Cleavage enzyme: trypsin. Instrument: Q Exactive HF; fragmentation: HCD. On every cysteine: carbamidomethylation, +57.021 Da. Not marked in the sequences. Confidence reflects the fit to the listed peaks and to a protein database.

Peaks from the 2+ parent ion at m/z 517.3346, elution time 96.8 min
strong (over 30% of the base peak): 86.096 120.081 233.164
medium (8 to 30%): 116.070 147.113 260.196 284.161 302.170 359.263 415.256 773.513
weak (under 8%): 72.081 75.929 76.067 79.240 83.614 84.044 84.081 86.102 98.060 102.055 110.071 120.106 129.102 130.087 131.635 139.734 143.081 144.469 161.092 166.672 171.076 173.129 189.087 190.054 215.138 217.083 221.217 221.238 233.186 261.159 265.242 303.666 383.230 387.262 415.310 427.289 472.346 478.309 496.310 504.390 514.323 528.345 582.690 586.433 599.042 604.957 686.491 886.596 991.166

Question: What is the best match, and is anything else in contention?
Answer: FLSTLIVLK
Match probability: 0.99

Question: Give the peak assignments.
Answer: V immonium 72.08, K-NH3 immonium 84.08, L/I immonium 86.10, F immonium 120.08, y1-H2O 129.10, y1-NH3 130.09, y1 147.11, int(ST-CO) 161.09, int(ST-H2O) 171.08, int(ST) 189.09, int(TL) 215.14, a2 233.16, y2 260.20, b2 261.16, int(LST-H2O) 284.16, int(LST) 302.17, y3 359.26, y7^2 387.26, int(LSTL) 415.26, int(TLIV) 427.29, y4 472.35, y7 773.51, y8 886.60

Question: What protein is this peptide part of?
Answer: Coiled-coil domain-containing protein 138 (CCDC138, Q96M89, Homo sapiens), residues 493 to 501.

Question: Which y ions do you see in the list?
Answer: y1, y2, y3, y4, y7 and y8.

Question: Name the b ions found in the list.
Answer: b2.